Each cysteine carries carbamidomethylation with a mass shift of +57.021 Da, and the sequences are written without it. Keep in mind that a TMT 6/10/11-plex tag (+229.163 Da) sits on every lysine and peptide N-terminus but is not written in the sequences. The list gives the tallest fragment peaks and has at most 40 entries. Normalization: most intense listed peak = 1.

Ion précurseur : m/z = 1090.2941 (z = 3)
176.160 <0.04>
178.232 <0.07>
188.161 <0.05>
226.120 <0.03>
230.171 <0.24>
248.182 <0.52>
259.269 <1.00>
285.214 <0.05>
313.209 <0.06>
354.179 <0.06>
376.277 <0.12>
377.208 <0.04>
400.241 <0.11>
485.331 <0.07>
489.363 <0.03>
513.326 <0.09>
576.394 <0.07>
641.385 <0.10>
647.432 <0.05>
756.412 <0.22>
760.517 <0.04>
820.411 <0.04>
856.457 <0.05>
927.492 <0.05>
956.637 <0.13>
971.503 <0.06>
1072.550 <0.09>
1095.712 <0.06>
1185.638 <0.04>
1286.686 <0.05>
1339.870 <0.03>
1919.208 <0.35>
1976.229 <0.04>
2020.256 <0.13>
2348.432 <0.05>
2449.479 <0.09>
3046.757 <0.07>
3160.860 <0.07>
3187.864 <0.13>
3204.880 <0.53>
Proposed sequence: M(ox)SIQDTNTITPQQLINIRPVIASIK (confidence 99%)
Elemental formula: C138[13C]8H252N36[15N]2O43S | Matched intensity: 45% | Cleavages seen: 12 of 24 | Source protein: DNA-directed RNA polymerase subunit beta (rpoB, P37870) | Location: 435-459 | Organism: Bacillus subtilis | Observed mass: 3267.860 Da
Peaks accounted for: 1919.208 y15, 230.171 whole tag, 756.412 b5-CH4SO, 2020.256 y16, 956.637 y7, 376.277 y1, 400.241 b2-CH4SO, 641.385 b4-CH4SO, 2449.479 y20, 513.326 b3-CH4SO, 1072.550 b8-CH4SO, 576.394 y3, 354.179 int. PQQ, 971.503 b7-CH4SO, 1095.712 y8-NH3, 1286.686 b10-CH4SO, 2348.432 y19, 647.432 y4, 760.517 y5, 377.208 b1, 820.411 b5, 1185.638 b9-CH4SO, 1339.870 y10, 489.363 y2

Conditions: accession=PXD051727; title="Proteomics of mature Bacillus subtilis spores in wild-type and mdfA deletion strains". Organism(s): Bacillus subtilis PY79. Recorded for this sample: strain: PY79; material: mature spores; extract: high pH reversed-phase peptide fraction; fraction: 8. The digest was prepared with trypsin. Tandem mass spectra were obtained on Orbitrap Fusion.